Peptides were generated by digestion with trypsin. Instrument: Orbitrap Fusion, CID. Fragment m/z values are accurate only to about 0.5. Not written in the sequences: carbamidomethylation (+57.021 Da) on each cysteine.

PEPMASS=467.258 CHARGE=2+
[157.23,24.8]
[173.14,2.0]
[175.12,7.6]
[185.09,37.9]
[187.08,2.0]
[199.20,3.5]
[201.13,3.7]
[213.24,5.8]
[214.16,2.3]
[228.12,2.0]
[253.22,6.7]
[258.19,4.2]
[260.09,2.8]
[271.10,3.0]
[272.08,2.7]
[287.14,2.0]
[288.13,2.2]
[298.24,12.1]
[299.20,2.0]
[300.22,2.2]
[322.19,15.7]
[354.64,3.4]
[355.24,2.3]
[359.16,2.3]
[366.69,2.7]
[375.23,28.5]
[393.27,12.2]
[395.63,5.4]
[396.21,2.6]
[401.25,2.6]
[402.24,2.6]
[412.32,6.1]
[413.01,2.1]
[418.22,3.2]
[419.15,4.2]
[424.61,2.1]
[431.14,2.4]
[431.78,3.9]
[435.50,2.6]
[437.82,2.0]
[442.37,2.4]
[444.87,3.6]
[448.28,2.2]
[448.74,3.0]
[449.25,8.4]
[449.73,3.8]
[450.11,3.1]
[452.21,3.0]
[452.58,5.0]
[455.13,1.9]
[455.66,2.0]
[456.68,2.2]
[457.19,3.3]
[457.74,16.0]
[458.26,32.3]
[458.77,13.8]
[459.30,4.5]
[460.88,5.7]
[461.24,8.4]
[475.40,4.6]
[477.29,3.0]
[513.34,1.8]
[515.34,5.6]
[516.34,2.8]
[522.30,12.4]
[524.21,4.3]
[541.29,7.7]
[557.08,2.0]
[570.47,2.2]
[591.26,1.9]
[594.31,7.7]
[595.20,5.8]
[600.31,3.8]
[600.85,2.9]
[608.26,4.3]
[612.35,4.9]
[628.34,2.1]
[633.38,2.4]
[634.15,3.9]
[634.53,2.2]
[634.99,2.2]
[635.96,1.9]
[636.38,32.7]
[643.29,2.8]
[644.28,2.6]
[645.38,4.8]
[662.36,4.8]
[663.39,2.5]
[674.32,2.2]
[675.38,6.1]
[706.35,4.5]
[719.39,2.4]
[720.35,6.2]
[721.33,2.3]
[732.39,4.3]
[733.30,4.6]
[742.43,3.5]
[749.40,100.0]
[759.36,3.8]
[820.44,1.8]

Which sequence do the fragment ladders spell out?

Precursor record: m/z 467.258 | charge 2+ | neutral mass 932.501 Da.

Here is the y series, read from the C-terminus and starting from water plus a proton (19.018):
y1 175.12: +156.10 = R
y2 322.19: +147.07 = F
y3 393.27: +71.08 = A
y4 522.30: +129.03 = E
y5 636.38: +114.08 = N
y6 749.40: +113.02 = L/I
Gap between the last y ion and the whole peptide (MH+): 184.11 = possibly A + L/I, or P + S (order not shown)

b fragments, read from the N-terminus, starting with one proton (1.007):
b2 185.09: +184.08 = possibly A + L/I, or P + S (order not shown)
b3 298.24: +113.15 = L/I
b4 412.32: +114.08 = N
b5 541.29: +128.97 = E
b6 612.35: +71.06 = A
b7 759.36: +147.01 = F
Delta (MH+ - H2O - last b): 156.14 = R

Together the steps give [184.08]LNEAFR, with each open stretch written as its mass. L = Leu or Ile.

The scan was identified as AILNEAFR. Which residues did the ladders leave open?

- AI: calculated 184.121, observed 184.08
Total: 932.508 Da calculated, 932.501 Da from the precursor.

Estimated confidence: 99%
Annotation: [(175.12, "y1 +R"), (322.19, "y2 +F"), (393.27, "y3 +A"), (522.30, "y4 +E"), (636.38, "y5 +N"), (749.40, "y6 +L"), (185.09, "b2 +AI"), (298.24, "b3 +L"), (412.32, "b4 +N"), (541.29, "b5 +E"), (612.35, "b6 +A"), (759.36, "b7 +F"), (732.39, "y6-NH3"), (594.31, "b6-H2O"), (742.43, "b7-NH3"), (157.23, "a2"), (375.23, "y3-H2O or y6(2+)"), (458.26, "precursor-H2O(2+)")]